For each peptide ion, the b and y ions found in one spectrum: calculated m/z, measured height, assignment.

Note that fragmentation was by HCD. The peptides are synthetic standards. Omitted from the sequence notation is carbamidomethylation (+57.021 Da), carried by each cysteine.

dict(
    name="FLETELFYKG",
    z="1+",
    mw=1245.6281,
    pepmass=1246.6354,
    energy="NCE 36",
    x=[733.377, 620.293, 514.266, 491.250, 390.202, 367.198, 261.160, 204.134],
    height=[4, 20, 5, 30, 48, 19, 100, 41],
    ion=["b6", "b5", "y4", "b4", "b3", "y3", "b2", "y2"]
)

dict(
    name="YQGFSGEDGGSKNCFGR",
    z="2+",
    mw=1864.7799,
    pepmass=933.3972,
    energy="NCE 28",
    x=[1574.665, 1370.575, 1283.543, 1097.479, 982.452, 884.342, 851.866, 787.836, 759.326, 685.791, 653.282, 349.151, 292.129],
    height=[25, 38, 25, 25, 62, 25, 25, 100, 12, 12, 12, 25, 38],
    ion=["y15", "y13", "y12", "y10", "y9", "b8", "y16++", "y15++", "y14++", "y13++", "y5", "b3", "b2"]
)

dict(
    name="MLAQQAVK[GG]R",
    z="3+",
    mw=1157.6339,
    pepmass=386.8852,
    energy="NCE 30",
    x=[914.517, 843.480, 715.421, 643.323, 587.362, 572.286, 516.325, 514.304, 457.762, 444.228, 422.243, 417.257, 358.214, 316.169, 294.185, 258.666, 245.132, 175.119],
    height=[6, 10, 77, 2, 97, 11, 100, 2, 5, 20, 3, 86, 3, 19, 3, 3, 42, 46],
    ion=["y7", "y6", "y5", "b6", "y4", "b5", "y3", "y8++", "y7++", "b4", "y6++", "y2", "y5++", "b3", "y4++", "y3++", "b2", "y1"]
)

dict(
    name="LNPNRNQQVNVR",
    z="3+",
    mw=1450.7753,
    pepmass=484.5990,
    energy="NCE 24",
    x=[669.853, 615.357, 612.831, 564.305, 487.299, 388.230, 228.134],
    height=[7, 1, 100, 2, 3, 2, 12],
    ion=["y11++", "y5", "y10++", "y9++", "y4", "y3", "b2"]
)

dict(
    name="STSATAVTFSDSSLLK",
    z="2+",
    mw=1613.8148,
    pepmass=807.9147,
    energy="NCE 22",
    x=[1468.717, 1426.742, 1355.633, 1339.710, 1268.673, 1167.626, 1155.516, 1096.589, 1068.484, 997.520, 953.457, 896.472, 866.425, 764.399, 749.404, 719.357, 713.875, 670.359, 662.372, 634.840, 618.309, 547.345, 519.241, 460.313, 448.204, 373.281, 347.156, 276.119, 260.197, 189.087, 147.113],
    height=[3, 6, 1, 6, 29, 38, 3, 59, 1, 100, 3, 33, 4, 1, 24, 7, 6, 2, 7, 1, 19, 7, 16, 5, 11, 5, 5, 3, 5, 6, 8],
    ion=["b15", "y14", "b14", "y13", "y12", "y11", "b12", "y10", "b11", "y9", "b10", "y8", "b9", "y15++", "y7", "b8", "y14++", "y13++", "y6", "y12++", "b7", "y5", "b6", "y4", "b5", "y3", "b4", "b3", "y2", "b2", "y1"]
)

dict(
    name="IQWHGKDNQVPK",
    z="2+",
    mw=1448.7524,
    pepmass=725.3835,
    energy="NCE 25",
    x=[1208.617, 1206.601, 1022.538, 885.479, 865.432, 604.812, 603.804, 585.336, 244.166, 242.150],
    height=[11, 89, 22, 22, 11, 56, 33, 11, 100, 22],
    ion=["y10", "b10", "y9", "y8", "b7", "y10++", "b10++", "y5", "y2", "b2"]
)

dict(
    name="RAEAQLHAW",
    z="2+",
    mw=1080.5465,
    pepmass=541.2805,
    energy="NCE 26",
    x=[877.464, 806.427, 669.368, 556.284, 526.277, 439.236, 413.193, 403.717, 357.188, 276.134, 205.097],
    height=[1, 14, 28, 6, 2, 100, 9, 91, 2, 15, 4],
    ion=["b8", "b7", "b6", "b5", "y4", "b8++", "y3", "b7++", "b3", "y2", "y1"]
)

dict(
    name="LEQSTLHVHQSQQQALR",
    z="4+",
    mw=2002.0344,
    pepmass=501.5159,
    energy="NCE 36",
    x=[1194.634, 1095.565, 1045.542, 958.506, 908.484, 830.448, 816.932, 809.415, 773.416, 743.416, 722.892, 694.849, 666.350, 630.820, 615.357, 597.821, 587.304, 559.272, 548.286, 544.957, 487.299, 458.225, 371.193, 359.240, 288.203, 243.134, 175.119],
    height=[11, 43, 5, 34, 4, 58, 25, 7, 9, 27, 10, 3, 29, 7, 75, 7, 6, 2, 32, 3, 89, 20, 9, 100, 39, 47, 80],
    ion=["y10", "y9", "b9", "y8", "b8", "y7", "y14++", "b7", "y13++", "y6", "y12++", "b12++", "y11++", "b11++", "y5", "y10++", "b10++", "b5", "y9++", "y14+++", "y4", "b4", "b3", "y3", "y2", "b2", "y1"]
)

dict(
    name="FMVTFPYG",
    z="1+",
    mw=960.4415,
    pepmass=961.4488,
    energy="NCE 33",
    x=[626.301, 483.224, 479.232, 378.185, 336.155, 279.116, 239.103],
    height=[3, 16, 11, 41, 100, 59, 15],
    ion=["b5", "y4", "b4", "b3", "y3", "b2", "y2"]
)

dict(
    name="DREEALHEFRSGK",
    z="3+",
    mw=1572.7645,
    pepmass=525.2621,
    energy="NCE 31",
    x=[860.437, 851.401, 723.378, 714.342, 685.826, 651.826, 642.310, 601.258, 594.336, 587.304, 564.259, 530.221, 522.783, 490.725, 487.264, 447.267, 430.722, 426.204, 401.178, 362.193, 297.672, 291.166, 272.135, 204.134, 147.113],
    height=[18, 2, 78, 100, 1, 6, 4, 39, 44, 4, 2, 16, 9, 25, 48, 5, 70, 42, 2, 2, 2, 3, 2, 2, 3],
    ion=["y7", "b7", "y6", "b6", "b11++", "y11++", "b10++", "b5", "y5", "y10++", "b9++", "b4", "y9++", "b8++", "y8++", "y4", "y7++", "b7++", "b3", "y6++", "y5++", "y3", "b2", "y2", "y1"]
)

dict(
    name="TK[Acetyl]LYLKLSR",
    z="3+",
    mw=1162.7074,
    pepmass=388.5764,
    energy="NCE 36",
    x=[892.561, 779.477, 616.414, 548.308, 531.837, 503.330, 446.784, 390.242, 385.245, 375.235, 308.711, 272.160, 262.151, 252.169, 175.119],
    height=[16, 68, 88, 3, 4, 98, 7, 19, 40, 100, 7, 61, 38, 10, 42],
    ion=["y7", "y6", "y5", "b4", "y8++", "y4", "y7++", "y6++", "b3", "y3", "y5++", "b2", "y2", "y4++", "y1"]
)

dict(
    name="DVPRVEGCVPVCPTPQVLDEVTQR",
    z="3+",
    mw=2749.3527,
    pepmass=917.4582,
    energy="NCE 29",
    x=[1738.879, 1566.740, 1542.758, 1382.727, 1368.640, 1285.675, 1268.636, 1208.609, 1184.627, 1109.541, 1087.574, 1012.488, 959.516, 913.420, 896.429, 869.943, 860.447, 771.883, 747.363, 696.367, 691.867, 684.824, 643.341, 632.336, 604.808, 592.817, 567.325, 555.274, 506.748, 503.294, 457.213, 404.225, 312.155, 303.178, 215.103, 175.119],
    height=[3, 12, 11, 72, 32, 7, 2, 47, 90, 3, 8, 100, 27, 21, 5, 11, 39, 27, 26, 8, 13, 2, 6, 25, 2, 58, 2, 16, 6, 8, 8, 11, 2, 3, 5, 9],
    ion=["y15", "b14", "y13", "y12", "b12", "y11", "y22++", "b11", "y10", "b10", "y9", "b9", "y8", "b8", "b16++", "y15++", "y7", "y13++", "y6", "b6", "y12++", "b12++", "y11++", "y5", "b11++", "y10++", "b5", "b10++", "b9++", "y4", "b8++", "y3", "b3", "y2", "b2", "y1"]
)